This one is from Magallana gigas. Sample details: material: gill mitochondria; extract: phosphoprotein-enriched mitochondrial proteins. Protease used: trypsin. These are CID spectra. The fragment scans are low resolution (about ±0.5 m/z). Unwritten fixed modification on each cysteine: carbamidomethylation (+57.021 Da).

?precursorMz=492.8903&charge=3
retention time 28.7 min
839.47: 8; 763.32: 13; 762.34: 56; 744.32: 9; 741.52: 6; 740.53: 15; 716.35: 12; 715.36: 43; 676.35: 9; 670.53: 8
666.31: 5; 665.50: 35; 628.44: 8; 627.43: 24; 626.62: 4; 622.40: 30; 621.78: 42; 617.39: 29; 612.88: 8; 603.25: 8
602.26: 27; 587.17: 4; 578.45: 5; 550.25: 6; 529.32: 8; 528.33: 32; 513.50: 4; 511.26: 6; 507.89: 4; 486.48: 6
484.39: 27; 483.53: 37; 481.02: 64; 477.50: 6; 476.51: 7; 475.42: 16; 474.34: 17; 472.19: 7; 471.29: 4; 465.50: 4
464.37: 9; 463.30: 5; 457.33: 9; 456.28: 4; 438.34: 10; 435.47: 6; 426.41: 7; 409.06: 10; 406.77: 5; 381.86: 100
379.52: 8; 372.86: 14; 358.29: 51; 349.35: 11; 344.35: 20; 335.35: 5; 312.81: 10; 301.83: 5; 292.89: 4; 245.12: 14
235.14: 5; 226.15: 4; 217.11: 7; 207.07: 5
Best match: DKPTCLPDSQCR
Probability correct: 99%
Mods: only the fixed ones
Elemental formula: C58H97N19O22S2
Precursor mass error: -0.4 ppm
Matched intensity: 46%
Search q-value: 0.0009
Precursor neutral mass: 1475.649 Da
Order not shown by the fragments: D1-K2, P3-C5, C11-R12
Interpreted peaks:
226.15,b2-H2O
335.35,y2
349.35,b6-H2O++
358.29,b6++
372.86,y6-H2O++
381.86,y6++
406.77,b7++
438.34,y7++
463.30,y3
464.37,b8++
507.89,b9++
550.25,y4
602.26,b5
603.25,b5 isotope
617.39,y10++
665.50,y5
666.31,y5 isotope
715.36,b6
716.35,b6 isotope
762.34,y6
763.32,y6 isotope